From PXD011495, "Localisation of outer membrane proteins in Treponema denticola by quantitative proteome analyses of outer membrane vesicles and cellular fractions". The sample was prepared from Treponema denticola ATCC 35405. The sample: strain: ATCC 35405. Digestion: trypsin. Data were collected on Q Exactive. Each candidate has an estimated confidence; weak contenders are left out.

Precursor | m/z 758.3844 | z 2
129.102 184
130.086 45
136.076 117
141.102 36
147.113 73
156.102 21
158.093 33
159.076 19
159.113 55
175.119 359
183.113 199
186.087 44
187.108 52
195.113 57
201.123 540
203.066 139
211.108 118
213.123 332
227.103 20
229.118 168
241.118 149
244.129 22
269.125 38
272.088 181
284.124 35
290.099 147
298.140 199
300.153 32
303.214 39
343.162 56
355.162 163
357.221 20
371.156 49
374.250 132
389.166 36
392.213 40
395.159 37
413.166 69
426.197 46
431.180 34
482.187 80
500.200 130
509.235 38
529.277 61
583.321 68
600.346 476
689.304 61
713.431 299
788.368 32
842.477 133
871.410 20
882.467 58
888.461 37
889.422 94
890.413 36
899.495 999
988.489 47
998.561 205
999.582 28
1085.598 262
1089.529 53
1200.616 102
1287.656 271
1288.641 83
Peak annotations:
mz,ion
175.119,y1
303.214,y2
374.250,y3
600.346,y5
713.431,y6
842.477,y7
899.495,y8
998.561,y9
1085.598,y10
1200.616,y11
1287.656,y12
229.118,b2
431.180,b4
158.093,y1-NH3
357.221,y3-NH3
583.321,y5-NH3
882.467,y8-NH3
211.108,b2-H2O
298.140,b3-H2O
413.166,b4-H2O
500.200,b5-H2O
201.123,a2
159.113,VS-CO internal
187.108,VS internal
203.066,SD internal
227.103,PE internal
244.129,SVG internal
272.088,SDS-H2O internal
290.099,SDS internal
300.153,GEL internal
389.166,VSDS internal
Rank 1: EVSDSVGELPEAKR
ID confidence: very high
Modifications: none; Elemental formula: C63H106N18O25; Share of listed intensity explained: 69%; Backbone bonds with an ion: 11 of 13; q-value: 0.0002; Observed mass: 1514.754 Da